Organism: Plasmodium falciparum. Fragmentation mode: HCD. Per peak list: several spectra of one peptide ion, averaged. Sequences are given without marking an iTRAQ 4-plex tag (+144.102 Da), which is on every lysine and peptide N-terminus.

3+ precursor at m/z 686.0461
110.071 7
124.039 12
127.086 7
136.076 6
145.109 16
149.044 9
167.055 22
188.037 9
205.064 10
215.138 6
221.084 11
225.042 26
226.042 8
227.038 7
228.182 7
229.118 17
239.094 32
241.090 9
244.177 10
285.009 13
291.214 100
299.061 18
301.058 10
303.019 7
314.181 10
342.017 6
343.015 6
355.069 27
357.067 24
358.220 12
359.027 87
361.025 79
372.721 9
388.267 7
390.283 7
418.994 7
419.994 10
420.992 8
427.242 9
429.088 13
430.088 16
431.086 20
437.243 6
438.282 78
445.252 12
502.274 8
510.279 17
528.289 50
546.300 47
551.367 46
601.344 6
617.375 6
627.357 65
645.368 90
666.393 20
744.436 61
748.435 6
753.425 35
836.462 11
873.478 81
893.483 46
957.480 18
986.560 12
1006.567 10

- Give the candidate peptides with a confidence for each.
  VNSTVVELLGM[Oxidation]SDLFK, 99%

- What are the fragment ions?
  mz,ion
145.109,whole tag
205.064,int GM[Oxidation]
229.118,int VE
244.177,b1
291.214,y1
358.220,b2
427.242,b3-H2O
438.282,y2
445.252,b3
528.289,b4-H2O
546.300,b4
551.367,y3
617.375,a5
627.357,b5-H2O
645.368,b5
666.393,y4
744.436,b6
753.425,y5
836.462,y6-CH4SO
873.478,b7
893.483,y7-CH4SO
957.480,y7
986.560,b8
1006.567,y8-CH4SO

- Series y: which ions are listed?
  y1, y2, y3, y4, y5 and y7.